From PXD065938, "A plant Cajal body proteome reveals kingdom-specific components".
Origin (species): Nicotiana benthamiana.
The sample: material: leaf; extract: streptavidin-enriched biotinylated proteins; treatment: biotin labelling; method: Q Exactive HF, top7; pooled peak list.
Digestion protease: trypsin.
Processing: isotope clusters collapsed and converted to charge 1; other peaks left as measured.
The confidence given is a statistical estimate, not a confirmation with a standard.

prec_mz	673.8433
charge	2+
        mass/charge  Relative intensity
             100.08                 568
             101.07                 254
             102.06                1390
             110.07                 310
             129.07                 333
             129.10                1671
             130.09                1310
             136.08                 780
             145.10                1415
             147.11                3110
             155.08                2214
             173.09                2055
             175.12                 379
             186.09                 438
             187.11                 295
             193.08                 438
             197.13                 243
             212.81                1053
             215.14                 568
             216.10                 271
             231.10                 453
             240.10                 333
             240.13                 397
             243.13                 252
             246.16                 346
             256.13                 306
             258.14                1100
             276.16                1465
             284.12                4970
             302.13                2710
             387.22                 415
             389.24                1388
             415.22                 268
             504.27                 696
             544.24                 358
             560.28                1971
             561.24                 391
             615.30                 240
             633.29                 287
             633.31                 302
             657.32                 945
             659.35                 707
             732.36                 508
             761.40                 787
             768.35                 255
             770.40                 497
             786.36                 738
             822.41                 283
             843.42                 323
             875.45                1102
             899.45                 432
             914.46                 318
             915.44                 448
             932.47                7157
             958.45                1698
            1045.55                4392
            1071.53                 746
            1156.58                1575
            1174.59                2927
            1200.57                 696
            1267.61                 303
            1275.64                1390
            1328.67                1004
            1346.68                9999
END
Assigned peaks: y1 +K = 147.11; y2 +E = 276.16; y3 +I = 389.24; y4 +D = 504.27; y5 +E = 633.31; y6 +K = 761.40; y7 +N = 875.45; y8 +G = 932.47; y9 +I = 1045.55; y10 +E = 1174.59; y11 +T = 1275.64; b2 +AT = 173.09; b3 +E = 302.13; b4 +I = 415.22; b8 = 843.42; b9 +D = 958.45; b10 +I = 1071.53; b11 +E = 1200.57; y1-H2O = 129.10; y1-NH3 = 130.09; y2-H2O = 258.14; y5-H2O = 615.30; y8-H2O = 914.46; y8-NH3 = 915.44; y10-H2O = 1156.58; b2-H2O = 155.08; b3-H2O = 284.12; a2 = 145.10; a4 = 387.22; prec = 1346.68; int(EI-CO) = 215.14; int(TE) = 231.10; int(EI) = 243.13; Imm-E = 102.06
Putative IDs:
1) ATEIGNKEDIEK (prob. 99%)
Modified residues: none
Formula: C56H95N15O23
Mass error: -0.4 ppm
Intensity explained: 80%
Residues whose order the peaks leave open: none